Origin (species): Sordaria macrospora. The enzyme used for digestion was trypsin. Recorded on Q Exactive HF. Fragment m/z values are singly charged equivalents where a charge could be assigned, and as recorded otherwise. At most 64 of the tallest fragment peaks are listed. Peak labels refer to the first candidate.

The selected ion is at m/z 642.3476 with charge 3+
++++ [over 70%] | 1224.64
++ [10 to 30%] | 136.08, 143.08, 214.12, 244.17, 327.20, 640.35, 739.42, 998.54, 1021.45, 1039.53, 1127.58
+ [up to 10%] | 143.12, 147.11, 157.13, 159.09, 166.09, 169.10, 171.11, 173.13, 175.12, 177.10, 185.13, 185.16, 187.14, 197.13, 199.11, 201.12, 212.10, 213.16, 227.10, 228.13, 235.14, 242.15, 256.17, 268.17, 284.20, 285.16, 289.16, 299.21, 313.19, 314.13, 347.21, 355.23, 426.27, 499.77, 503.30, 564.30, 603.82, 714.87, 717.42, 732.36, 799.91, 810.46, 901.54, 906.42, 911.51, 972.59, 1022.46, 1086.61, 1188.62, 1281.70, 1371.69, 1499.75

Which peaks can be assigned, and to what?
175.12 = y(1) +R; 289.16 = y(2) +N; 503.30 = y(4) +TL; 640.35 = y(5) +H; 739.42 = y(6) +V; 810.46 = y(7) +A; 911.51 = y(8) +T; 998.54 = y(9) +S; 499.77 = y(9)^2; 1127.58 = y(10) +E; 1224.64 = y(11) +P; 1371.69 = y(12) +F; 714.87 = y(13)^2 +G; 1499.75 = y(14) +A; 799.91 = y(15)^2 +V; 143.08 = b(2) +AA; 214.12 = b(3) +A; 327.20 = b(4) +L; 426.27 = b(5) +V; 603.82 = y(11)-H2O^2; 299.21 = a(4); 143.12 = VA-CO internal; 157.13 = AL-CO internal; 171.11 = VA internal; 185.13 = AL internal; 185.16 = LV-CO internal; 199.11 = PE-CO internal; 213.16 = LV internal; 227.10 = PE internal; 228.13 = LN internal; 256.17 = AAL internal; 284.20 = ALV internal; 314.13 = PES internal; 355.23 = AALV internal

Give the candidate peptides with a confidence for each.
AAALVAGFPESTAVHTLNR
Certainty: very strong
Next best: nothing close

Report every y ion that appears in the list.
y1, y2, y4, y5, y6, y7, y8, y9, y10, y11, y12, y13, y14 and y15.